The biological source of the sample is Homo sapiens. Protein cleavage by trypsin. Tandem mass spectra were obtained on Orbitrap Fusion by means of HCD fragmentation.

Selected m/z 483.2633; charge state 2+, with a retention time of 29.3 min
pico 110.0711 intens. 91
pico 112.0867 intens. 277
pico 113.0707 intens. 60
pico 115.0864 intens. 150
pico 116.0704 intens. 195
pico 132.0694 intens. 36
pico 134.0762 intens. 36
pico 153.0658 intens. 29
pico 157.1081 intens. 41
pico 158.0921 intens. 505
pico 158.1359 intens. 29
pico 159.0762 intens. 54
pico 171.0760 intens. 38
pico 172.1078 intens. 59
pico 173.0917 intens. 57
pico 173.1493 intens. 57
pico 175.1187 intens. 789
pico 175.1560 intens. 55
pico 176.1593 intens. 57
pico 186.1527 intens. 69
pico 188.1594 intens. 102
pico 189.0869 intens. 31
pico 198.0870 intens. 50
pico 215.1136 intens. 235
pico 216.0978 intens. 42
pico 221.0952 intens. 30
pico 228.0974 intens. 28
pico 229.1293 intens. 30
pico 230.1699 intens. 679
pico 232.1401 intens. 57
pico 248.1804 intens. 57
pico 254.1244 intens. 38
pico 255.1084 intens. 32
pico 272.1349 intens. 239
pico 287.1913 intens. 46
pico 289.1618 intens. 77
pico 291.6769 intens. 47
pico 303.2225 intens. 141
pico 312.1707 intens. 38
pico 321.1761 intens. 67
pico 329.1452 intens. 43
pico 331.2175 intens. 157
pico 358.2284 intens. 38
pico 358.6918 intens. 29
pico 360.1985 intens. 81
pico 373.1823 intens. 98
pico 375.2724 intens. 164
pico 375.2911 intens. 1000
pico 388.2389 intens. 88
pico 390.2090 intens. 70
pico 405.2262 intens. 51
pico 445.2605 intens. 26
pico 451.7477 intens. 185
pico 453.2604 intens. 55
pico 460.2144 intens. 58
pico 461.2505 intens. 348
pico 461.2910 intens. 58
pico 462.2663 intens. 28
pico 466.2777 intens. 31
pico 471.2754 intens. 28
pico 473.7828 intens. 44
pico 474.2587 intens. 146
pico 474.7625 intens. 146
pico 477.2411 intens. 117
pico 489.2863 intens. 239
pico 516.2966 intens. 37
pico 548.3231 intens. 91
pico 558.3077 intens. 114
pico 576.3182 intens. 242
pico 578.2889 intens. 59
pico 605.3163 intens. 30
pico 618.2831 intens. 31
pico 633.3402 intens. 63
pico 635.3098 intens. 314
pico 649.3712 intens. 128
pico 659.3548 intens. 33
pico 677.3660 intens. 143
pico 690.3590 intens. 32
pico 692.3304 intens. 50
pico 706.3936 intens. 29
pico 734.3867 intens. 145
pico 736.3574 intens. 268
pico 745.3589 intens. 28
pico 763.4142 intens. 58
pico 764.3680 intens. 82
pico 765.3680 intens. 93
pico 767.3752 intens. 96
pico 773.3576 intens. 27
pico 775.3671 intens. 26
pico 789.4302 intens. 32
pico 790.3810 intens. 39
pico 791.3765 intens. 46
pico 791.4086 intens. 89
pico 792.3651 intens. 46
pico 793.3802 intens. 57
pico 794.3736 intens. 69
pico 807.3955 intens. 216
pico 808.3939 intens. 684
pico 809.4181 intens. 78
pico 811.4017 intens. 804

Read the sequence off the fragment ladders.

The precursor has m/z 483.2633 and charge 2+, which gives a neutral mass of 964.512 Da.

The y ions, taken from the C-terminus, build up from water plus a proton (19.018):
y1 175.1187: +156.1009 = R
y2 232.1401: +57.0214 = G
y3 289.1618: +57.0217 = G
y4 390.2090: +101.0472 = T
y5 477.2411: +87.0321 = S
y6 578.2889: +101.0478 = T
y7 635.3098: +57.0209 = G
Whole peptide (MH+) minus the last y ion: 330.21 = T with the terminal +229.16

b ions in order from the N-terminus, measured from a proton (1.007):
b1 331.2175: +330.2102 = T with the terminal +229.16
b2 388.2389: +57.0214 = G
b3 489.2863: +101.0474 = T
b4 576.3182: +87.0319 = S
b5 677.3660: +101.0478 = T
b6 734.3867: +57.0207 = G
b7 791.4086: +57.0219 = G
Last b ion to MH+ minus water: 156.10 = R

The spectrum matches (tmt)-TGTSTGGR, whose calculated mass is 964.514 Da.

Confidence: almost certain
Peaks accounted for: y1 at 175.1187; y2 at 232.1401; y3 at 289.1618; y4 at 390.2090; y5 at 477.2411; y6 at 578.2889; y7 at 635.3098; b1 at 331.2175; b2 at 388.2389; b3 at 489.2863; b4 at 576.3182; b5 at 677.3660; b6 at 734.3867; b7 at 791.4086; y1-H2O at 157.1081; y1-NH3 at 158.0921; y2-NH3 at 215.1136; y3-NH3 at 272.1349; y4-NH3 at 373.1823; y5-NH3 at 460.2144; y7-NH3 at 618.2831; b3-H2O at 471.2754; b4-H2O at 558.3077; b5-H2O at 659.3548; a1 at 303.2225; a3 at 461.2910; a4 at 548.3231; a5 at 649.3712; a6 at 706.3936; a7 at 763.4142; p-H2O^2 at 474.2587; internal-TGG-H2O at 198.0870; internal-TGG at 216.0978; imm(R-NH3) at 112.0867; intact tag at 230.1699; p-H2O^2 M+1 at 474.7625